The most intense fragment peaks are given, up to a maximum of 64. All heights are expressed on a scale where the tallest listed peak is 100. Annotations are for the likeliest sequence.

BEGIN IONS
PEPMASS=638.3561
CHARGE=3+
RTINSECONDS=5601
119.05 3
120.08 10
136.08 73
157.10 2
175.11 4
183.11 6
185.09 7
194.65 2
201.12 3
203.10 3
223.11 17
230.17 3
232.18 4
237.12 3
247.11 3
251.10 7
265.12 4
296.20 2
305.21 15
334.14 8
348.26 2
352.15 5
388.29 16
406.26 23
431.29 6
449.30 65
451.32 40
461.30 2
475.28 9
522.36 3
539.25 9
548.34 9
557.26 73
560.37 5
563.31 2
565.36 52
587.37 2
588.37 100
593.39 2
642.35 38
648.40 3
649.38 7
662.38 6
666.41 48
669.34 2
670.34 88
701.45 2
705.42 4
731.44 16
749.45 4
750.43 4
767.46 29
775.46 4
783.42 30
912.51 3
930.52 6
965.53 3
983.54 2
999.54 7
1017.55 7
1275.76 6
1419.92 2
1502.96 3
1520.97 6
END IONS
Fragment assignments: 451.32 -> y1 +K(tmtpro) | 565.36 -> y2 +N | 666.41 -> y3 +T | 767.46 -> y4 +T | 930.52 -> y5 +Y | 1017.55 -> y6 +S | 406.26 -> b1 +(tmtpro)-T | 557.26 -> b2 +C(triox) | 670.34 -> b3 +L | 783.42 -> b4 +L | 983.54 -> b6 +IS | 548.34 -> y2-NH3 | 648.40 -> y3-H2O | 649.38 -> y3-NH3 | 749.45 -> y4-H2O | 750.43 -> y4-NH3 | 912.51 -> y5-H2O | 999.54 -> y6-H2O | 539.25 -> b2-H2O | 965.53 -> b6-H2O | 642.35 -> a3 | 175.11 -> internal-TT-CO | 183.11 -> internal-IS-H2O | 185.09 -> internal-TT-H2O | 201.12 -> internal-IS | 203.10 -> internal-TT | 223.11 -> internal-SY-CO | 237.12 -> internal-YT-CO | 247.11 -> internal-YT-H2O | 251.10 -> internal-SY | 265.12 -> internal-YT | 334.14 -> internal-SYT-H2O | 352.15 -> internal-SYT | 136.08 -> imm Y | 305.21 -> intact tag
Ranked matches: {"(tmtpro)-TC(triox)LLISYTTNK(tmtpro)": 0.90}
Calculated mass: 1912.0473 Da
Backbone bonds with an ion: 10 of 10
Protein: Cell division control protein 42 homolog (Cdc42, Q8CFN2)
Species: Rattus norvegicus
Stretches of unproven order: none

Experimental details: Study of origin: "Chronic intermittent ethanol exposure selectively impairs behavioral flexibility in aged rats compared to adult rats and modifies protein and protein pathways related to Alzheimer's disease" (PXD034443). The specimen is from Rattus norvegicus. Experimental condition: material: hippocampus; time: aged (70 weeks old at start); tmt mix: ethanol gavage and water gavage rats; fraction: 14. Digestion protease: trypsin. Source instrument: Q Exactive HF.